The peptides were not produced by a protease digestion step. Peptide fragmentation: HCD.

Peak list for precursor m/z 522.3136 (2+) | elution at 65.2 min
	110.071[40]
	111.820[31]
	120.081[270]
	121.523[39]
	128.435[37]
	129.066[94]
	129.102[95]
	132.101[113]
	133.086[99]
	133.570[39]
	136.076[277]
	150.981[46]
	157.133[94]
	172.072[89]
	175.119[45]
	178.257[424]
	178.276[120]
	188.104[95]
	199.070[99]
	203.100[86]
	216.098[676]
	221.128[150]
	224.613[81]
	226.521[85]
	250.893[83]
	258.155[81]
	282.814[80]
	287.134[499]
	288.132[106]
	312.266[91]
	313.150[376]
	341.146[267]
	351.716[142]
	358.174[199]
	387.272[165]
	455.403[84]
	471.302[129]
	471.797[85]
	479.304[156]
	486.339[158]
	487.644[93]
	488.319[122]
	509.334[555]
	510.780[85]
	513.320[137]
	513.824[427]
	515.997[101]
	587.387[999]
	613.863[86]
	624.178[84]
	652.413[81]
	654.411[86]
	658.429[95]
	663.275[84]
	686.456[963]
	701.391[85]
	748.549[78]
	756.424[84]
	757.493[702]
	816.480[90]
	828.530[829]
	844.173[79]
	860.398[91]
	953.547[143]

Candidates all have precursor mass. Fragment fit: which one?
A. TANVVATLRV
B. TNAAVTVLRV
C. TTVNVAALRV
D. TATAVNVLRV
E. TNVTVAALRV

B, which is TNAAVTVLRV.

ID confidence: 0.99
Labelled peaks: a2 188.104, b2-NH3 199.070, b2 216.098, b3 287.134, b4-NH3 341.146, b4 358.174, y3 387.272, y4 486.339, y5 587.387, y6 686.456, y7 757.493, y8 828.530